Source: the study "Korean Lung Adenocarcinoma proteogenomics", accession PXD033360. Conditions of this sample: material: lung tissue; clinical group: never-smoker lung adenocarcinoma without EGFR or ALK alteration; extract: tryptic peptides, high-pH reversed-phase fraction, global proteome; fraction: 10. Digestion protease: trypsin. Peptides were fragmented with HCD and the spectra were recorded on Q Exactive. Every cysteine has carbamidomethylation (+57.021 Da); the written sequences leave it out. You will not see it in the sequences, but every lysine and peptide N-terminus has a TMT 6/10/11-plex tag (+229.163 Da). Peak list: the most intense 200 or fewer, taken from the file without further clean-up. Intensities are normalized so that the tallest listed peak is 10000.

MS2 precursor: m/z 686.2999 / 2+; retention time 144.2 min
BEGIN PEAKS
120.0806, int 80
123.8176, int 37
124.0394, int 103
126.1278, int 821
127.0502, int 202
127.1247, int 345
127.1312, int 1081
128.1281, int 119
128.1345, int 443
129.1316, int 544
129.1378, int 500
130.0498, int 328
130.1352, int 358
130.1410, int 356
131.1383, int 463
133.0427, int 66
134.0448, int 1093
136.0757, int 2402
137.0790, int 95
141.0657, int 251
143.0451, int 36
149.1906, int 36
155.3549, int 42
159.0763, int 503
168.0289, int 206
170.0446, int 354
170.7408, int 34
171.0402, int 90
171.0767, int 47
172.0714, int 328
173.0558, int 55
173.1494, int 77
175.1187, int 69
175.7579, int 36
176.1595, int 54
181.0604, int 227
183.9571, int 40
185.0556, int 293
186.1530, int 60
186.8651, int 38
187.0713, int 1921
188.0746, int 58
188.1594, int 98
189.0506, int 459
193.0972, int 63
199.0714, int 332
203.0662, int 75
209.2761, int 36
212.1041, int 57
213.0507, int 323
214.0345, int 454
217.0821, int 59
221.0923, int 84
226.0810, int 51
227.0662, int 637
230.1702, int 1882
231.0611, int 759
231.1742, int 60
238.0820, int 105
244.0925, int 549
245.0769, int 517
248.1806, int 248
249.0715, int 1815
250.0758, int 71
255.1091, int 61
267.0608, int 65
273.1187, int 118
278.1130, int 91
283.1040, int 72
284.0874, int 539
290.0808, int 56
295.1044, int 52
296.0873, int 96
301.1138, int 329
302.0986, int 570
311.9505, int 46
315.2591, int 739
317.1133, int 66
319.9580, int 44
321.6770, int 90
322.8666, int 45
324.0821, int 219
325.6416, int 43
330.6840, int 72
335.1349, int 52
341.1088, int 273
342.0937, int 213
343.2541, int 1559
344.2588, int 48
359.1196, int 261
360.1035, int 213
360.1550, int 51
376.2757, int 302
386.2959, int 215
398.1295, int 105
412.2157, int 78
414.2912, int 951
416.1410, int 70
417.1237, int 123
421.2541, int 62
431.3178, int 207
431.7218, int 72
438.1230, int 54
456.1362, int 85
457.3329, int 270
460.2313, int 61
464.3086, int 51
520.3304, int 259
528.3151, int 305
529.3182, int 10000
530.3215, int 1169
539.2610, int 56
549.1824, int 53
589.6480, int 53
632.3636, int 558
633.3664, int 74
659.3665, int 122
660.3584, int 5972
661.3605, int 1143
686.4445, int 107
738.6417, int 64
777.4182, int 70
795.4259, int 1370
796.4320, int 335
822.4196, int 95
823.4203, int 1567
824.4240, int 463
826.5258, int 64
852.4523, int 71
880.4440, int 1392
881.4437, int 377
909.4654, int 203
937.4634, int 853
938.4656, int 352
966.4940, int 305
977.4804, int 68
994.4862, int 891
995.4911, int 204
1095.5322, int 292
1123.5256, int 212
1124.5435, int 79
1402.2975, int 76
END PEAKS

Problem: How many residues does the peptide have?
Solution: Peptide length = 11 residues.

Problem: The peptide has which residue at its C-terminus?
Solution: D = aspartate.

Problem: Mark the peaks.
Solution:
* 529.32 = b3
* 660.36 = b4
* 136.08 = imm. Y
* 187.07 = internal AD
* 230.17 = cleaved tag
* 249.07 = y2
* 823.42 = b5
* 343.25 = b1
* 880.44 = b6
* 795.43 = a5
* 530.32 = b3 13C
* 661.36 = b4 13C
* 134.04 = y1
* 127.13 = reporter
* 414.29 = b2
* 994.49 = b8
* 937.46 = b7
* 126.13 = reporter
* 231.06 = y2-18
* 315.26 = a1
* 227.07 = internal ED-18
* 302.10 = internal GED
* 632.36 = a4
* 244.09 = internal GGE
* 129.13 = reporter
* 284.09 = internal GED-18
* 245.08 = internal ED
* 159.08 = internal AD-28
* 129.14 = reporter
* 131.14 = reporter
* 824.42 = b5 13C
* 128.13 = reporter
* 881.44 = b6 13C
* 130.14 = reporter
* 130.14 = reporter
* 938.47 = b7 13C
* 127.12 = reporter
* 796.43 = a5 13C
* 301.11 = internal GGGE
* 172.07 = internal GGG
* 966.49 = a8
* 1095.53 = a9
* 359.12 = internal GGED
* 386.30 = a2
* 360.10 = y3-18
* 1123.53 = b9
* 995.49 = b8 13C
* 909.47 = a7
* 417.12 = y4-18
* 128.13 = reporter
* 137.08 = imm. Y 13C
* 278.11 = internal YGG
* 221.09 = internal YG
* 633.37 = a4 13C
* 852.45 = a6
* 250.08 = y2 13C
* 193.10 = internal YG-28
* 231.17 = cleaved tag 13C
* 217.08 = internal ED-28
* 188.07 = internal AD 13C
* 549.18 = y6
* 335.13 = internal YGGG
* 226.08 = internal GGE-18
* 344.26 = b1 13C

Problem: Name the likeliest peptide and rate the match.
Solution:
1. LADMYGGGEDD - 0.99

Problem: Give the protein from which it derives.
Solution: Cadherin-1 (CDH1, P12830), residues 872 to 882; the same sequence is also encoded elsewhere (other genes: 1).